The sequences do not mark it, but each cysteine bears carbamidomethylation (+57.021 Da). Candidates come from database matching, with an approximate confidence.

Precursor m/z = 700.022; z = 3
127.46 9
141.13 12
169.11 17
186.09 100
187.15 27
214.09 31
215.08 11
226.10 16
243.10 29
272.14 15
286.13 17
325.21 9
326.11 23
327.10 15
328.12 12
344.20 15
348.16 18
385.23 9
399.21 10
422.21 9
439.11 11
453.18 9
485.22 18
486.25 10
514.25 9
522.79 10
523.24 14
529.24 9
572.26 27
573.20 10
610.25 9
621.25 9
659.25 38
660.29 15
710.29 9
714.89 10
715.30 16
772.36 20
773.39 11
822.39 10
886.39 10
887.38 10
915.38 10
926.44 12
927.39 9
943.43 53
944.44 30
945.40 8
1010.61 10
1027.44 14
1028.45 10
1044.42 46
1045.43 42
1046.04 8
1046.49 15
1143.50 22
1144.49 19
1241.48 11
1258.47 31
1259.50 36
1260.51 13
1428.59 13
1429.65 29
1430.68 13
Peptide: NVNQTLGIDVTGNLSSHNSK [99%]
Modified residues: none | Chemical formula: C86H144N28O33 | Calculated mass: 2097.0451 Da | Share of listed intensity explained: 55% | Precursor neutral mass: 2097.044 Da
Peak annotations:
186.09,a2
214.09,b2
243.10,y4++
348.16,y3
485.22,y4
523.24,y10++
529.24,a5
572.26,y5
573.20,y5 M+1
659.25,y6
660.29,y6 M+1
710.29,b7-NH3
715.30,y14++
772.36,y7
773.39,y7 M+1
822.39,b8-H2O or y16++
886.39,y8
926.44,y9-NH3
943.43,y9
944.44,y9 M+1
1027.44,y10-NH3
1028.45,y10-NH3 M+1
1044.42,y10
1143.50,y11
1144.49,y11 M+1
1258.47,y12
1428.59,y14

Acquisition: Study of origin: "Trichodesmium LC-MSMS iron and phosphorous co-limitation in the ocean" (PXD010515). The sample was obtained from Trichodesmium erythraeum IMS101. Sample details: strain: IMS101. Proteolytic enzyme: trypsin. For these measurements the instrument was Orbitrap Fusion. Fragment masses are of low resolution, good to about 0.5 m/z.